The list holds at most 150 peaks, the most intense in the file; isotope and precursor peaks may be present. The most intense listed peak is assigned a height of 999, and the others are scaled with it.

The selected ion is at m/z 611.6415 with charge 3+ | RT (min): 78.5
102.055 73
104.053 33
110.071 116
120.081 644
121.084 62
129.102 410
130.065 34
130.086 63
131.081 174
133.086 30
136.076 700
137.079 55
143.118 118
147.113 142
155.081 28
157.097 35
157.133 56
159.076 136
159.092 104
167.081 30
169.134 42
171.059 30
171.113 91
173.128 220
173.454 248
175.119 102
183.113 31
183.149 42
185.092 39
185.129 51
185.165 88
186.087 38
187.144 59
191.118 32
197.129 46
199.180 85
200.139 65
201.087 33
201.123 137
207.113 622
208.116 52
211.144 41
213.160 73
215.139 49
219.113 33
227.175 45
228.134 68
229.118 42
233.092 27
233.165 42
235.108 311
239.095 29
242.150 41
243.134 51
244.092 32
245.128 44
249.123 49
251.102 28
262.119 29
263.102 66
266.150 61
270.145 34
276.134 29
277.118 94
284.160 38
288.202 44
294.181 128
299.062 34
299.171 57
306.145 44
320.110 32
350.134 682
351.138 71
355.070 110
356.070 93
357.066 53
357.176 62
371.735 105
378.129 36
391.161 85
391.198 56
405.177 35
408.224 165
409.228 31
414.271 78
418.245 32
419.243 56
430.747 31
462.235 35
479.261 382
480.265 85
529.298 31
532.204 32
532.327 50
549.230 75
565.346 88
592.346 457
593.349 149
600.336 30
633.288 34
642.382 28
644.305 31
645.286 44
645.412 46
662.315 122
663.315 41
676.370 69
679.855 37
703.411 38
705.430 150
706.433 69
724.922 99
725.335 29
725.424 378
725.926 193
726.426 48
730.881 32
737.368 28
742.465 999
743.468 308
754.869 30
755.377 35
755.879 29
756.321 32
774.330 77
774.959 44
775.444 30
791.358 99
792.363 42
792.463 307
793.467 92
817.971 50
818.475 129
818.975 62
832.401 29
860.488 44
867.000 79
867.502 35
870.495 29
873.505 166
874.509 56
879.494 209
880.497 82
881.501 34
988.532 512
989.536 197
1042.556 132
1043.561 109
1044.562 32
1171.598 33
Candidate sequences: {"SAFENLEYSSLLANFK": 0.99}
Elemental formula: C84H125N19O27; Calculated monoisotopic mass: 1831.8992 Da; Precursor error: +1.9 ppm; Cleavages seen: 13 of 15; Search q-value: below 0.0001; Protein's organism: Sulfurospirillum multivorans; Stretches of unproven order: S1-A2, E4-N5
Matched peaks:
* 102.055 = imm. E
* 120.081 = imm. F
* 121.084 = imm. F M+1
* 129.102 = y1-H2O
* 130.086 = y1-NH3
* 131.081 = a2
* 136.076 = imm. Y
* 137.079 = imm. Y M+1
* 147.113 = y1
* 159.076 = b2
* 294.181 = y2
* 299.171 = internal-LAN
* 306.145 = b3
* 357.176 = internal-ENL
* 391.161 = internal-FEN
* 391.198 = y3-NH3
* 408.224 = y3
* 409.228 = y3 M+1
* 462.235 = y4-NH3
* 479.261 = y4
* 480.265 = y4 M+1
* 532.204 = b5-NH3
* 549.230 = b5
* 592.346 = y5
* 593.349 = y5 M+1
* 644.305 = b6-H2O
* 645.286 = b6-NH3
* 662.315 = b6
* 663.315 = b6 M+1
* 705.430 = y6
* 706.433 = y6 M+1
* 755.377 = y13-H2O++
* 755.879 = y13-H2O++ M+1
* 774.330 = b7-NH3
* 791.358 = b7
* 792.363 = b7 M+1
* 792.463 = y7
* 793.467 = y7 M+1
* 879.494 = y8
* 880.497 = y8 M+1
* 881.501 = y8 M+2
* 1042.556 = y9
* 1043.561 = y9 M+1
* 1044.562 = y9 M+2
* 1171.598 = y10
Likely interfering peptide: SFDMPLLMLR (2+), giving y1 175.119, b2 235.108, y2 288.202, b3 350.134, y3 419.243, y4 532.327, y5 645.412, y6 742.465, y7 873.505, y8 988.532

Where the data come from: Organisms in this study: Sulfurospirillum multivorans and Sulfurospirillum cavolei NBRC 109482. Recorded for this sample: material: cells; extract: crude extract, short SDS gel cleanup. Protein digestion was performed with trypsin. For these measurements the instrument was Orbitrap Fusion and fragmentation was done by HCD.